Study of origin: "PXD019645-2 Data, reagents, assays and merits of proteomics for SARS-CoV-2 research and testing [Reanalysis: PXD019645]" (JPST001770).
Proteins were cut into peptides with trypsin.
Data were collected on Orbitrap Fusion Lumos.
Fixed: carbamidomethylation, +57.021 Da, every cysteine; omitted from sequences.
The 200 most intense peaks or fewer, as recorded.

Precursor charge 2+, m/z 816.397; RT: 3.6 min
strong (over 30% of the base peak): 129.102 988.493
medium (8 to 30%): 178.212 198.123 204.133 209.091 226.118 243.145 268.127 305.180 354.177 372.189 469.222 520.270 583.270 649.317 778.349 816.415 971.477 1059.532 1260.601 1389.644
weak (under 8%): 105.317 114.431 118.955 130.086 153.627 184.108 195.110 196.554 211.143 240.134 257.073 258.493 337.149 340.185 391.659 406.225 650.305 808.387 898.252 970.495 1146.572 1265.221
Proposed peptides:
1. NKENSAPLEENTTGK (confident, 99%)
Modifications: none
Elemental formula: C66H110N20O28
Calculated monoisotopic mass: 1630.7798 Da
Matched intensity: 70%
Bond coverage: 11 of 14
Measured neutral mass: 1630.779 Da
Order taken from the database: N1-K2, P7-L8, G14-K15
Identified fragments: y9 (988.493), y1-H2O (129.102), b2-NH3 (226.118), b2 (243.145), y12 (1260.601), y10 (1059.532), b3 (372.189), y2 (204.133), y5 (520.270), b3-H2O (354.177), y7 (778.349), y6 (649.317), internal-PLEEN (583.270), y3 (305.180), y9-NH3 (971.477), y13 (1389.644), y11 (1146.572), y4 (406.225), y9-H2O (970.495), internal-PLE (340.185), internal-PL (211.143), y1-NH3 (130.086)